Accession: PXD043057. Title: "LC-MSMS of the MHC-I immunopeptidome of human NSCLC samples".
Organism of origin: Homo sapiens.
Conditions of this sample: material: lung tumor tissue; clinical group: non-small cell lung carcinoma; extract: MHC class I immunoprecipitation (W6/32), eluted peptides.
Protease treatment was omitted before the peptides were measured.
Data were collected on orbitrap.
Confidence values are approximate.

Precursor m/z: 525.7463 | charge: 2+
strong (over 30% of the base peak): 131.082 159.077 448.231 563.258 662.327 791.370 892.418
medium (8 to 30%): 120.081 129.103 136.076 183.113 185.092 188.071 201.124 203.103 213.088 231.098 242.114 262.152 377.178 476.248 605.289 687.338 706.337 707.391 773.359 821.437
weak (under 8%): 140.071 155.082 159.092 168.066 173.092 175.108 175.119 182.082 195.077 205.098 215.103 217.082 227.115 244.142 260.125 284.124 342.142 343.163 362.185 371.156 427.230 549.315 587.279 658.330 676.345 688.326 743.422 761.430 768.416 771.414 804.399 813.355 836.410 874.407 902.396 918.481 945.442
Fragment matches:
- 205.098: y1+
- 448.231: y3+
- 563.258: y4+
- 662.327: y5+
- 791.370: y6+
- 892.418: y7+
- 159.077: b2+
- 260.125: b3+
- 773.359: y6-H2O+
- 874.407: y7-H2O+
- 945.442: y8-H2O+
- 242.114: b3-H2O+
- 371.156: b4-H2O+
- 131.082: a2+
- 155.082: int. AT-H2O
- 173.092: int. AT
- 203.103: int. TE-CO
- 213.088: int. TE-H2O
- 215.103: int. VD
- 231.098: int. TE
- 244.142: int. SR
- 159.092: Imm-W
Possible sequences:
#1 SATEVDSRW, near certain, 99%
Chemical formula: C44H67N13O17 | Theoretical neutral mass: 1049.4778 Da | Intensity explained: 64% | Cleavages seen: 6 of 8 | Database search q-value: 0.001 | Protein match: Microtubule-actin cross-linking factor 1, isoforms 1/2/3/4/5 (MACF1, Q9UPN3) | Protein positions: 308-316 | Precursor neutral mass: 1049.478 Da